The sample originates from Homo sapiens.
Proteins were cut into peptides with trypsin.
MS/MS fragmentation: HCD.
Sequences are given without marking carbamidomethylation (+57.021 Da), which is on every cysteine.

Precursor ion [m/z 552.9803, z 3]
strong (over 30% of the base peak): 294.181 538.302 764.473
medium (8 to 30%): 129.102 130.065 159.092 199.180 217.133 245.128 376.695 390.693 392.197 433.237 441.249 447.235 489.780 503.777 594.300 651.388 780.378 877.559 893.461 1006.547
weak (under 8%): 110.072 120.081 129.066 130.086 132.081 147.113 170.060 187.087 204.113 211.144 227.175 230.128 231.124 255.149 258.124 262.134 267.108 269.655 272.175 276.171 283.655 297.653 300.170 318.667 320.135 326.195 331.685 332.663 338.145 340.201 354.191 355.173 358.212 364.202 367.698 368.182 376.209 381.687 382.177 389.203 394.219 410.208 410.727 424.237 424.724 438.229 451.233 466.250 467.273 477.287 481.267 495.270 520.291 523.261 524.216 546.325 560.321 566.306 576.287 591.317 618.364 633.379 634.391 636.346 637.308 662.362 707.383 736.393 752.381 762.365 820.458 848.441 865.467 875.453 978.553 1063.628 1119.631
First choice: GAKHEAWLLLPFFK (0.99)
Modifications: none; Elemental formula: C83H121N19O17; Monoisotopic mass: 1655.9188 Da; Precursor mass error: +0.2 ppm; Explained intensity: 74%; Protein match: Serine/threonine-protein kinase 16 (STK16, O75716); Protein positions: 89-102; Observed mass: 1655.919 Da; Residues whose order the peaks leave open: G1-A2, K3-H4
Assignments:
ion	m/z
y1	147.113
y2	294.181
y3	441.249
y4	538.302
y4++	269.655
y5	651.388
y5++	326.195
y6	764.473
y7	877.559
y8	1063.628
b2	129.066
b4	394.219
b5	523.261
b5++	262.134
b6	594.300
b6++	297.653
b7	780.378
b7++	390.693
b8	893.461
b8++	447.235
b9	1006.547
b9++	503.777
b10	1119.631
b10++	560.321
y1-H2O	129.102
y1-NH3	130.086
y2-H2O	276.171
y4-H2O	520.291
b3-H2O++	120.081
b4-H2O	376.209
b6-H2O	576.287
b7-H2O	762.365
b7-H2O++	381.687
b7-NH3++	382.177
b8-H2O	875.453
b8-H2O++	438.229
a5	495.270
a6	566.306
a7	752.381
a8	865.467
a9	978.553
int LL-CO	199.180
int LP	211.144
int PF-CO	217.133
int LL	227.175
int AW-CO	230.128
int PF	245.128
int AW	258.124
int HE	267.108
int WL-CO	272.175
int WL	300.170
int HEA-H2O	320.135
int HEA	338.145
int LPF	358.212
int PFF	392.197
immonium H	110.072
immonium W	159.092